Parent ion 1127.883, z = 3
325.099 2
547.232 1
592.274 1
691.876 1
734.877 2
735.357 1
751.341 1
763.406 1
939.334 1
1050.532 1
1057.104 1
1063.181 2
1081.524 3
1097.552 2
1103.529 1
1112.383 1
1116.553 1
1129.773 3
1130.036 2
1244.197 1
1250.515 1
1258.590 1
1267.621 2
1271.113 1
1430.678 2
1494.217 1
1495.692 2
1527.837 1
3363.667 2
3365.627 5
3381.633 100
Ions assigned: {"y14 2+": 734.877, "y15 2+ +G": 763.406, "y31 2+": 1494.217, "y33 3+ +IS": 1063.181, "b12 2+": 592.274, "p": 3381.633}
Possible sequences:
- GHISAGSNQTMVVSGAAGAC(cam)GSLAGQIGHLLGC(cam)SR [60%]

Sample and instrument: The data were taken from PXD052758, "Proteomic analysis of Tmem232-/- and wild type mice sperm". Organism of origin: Mus musculus. Recorded for this sample: material: sperm from caudal epididymis; time: 8 weeks old; multiplexed genotypes: Tmem232 knockout and wild type. Enzyme used for proteolysis: trypsin. Acquisition instrument: timsTOF Pro. Multiply charged fragments may be listed at their singly charged m/z, since the data were charge-deconvoluted.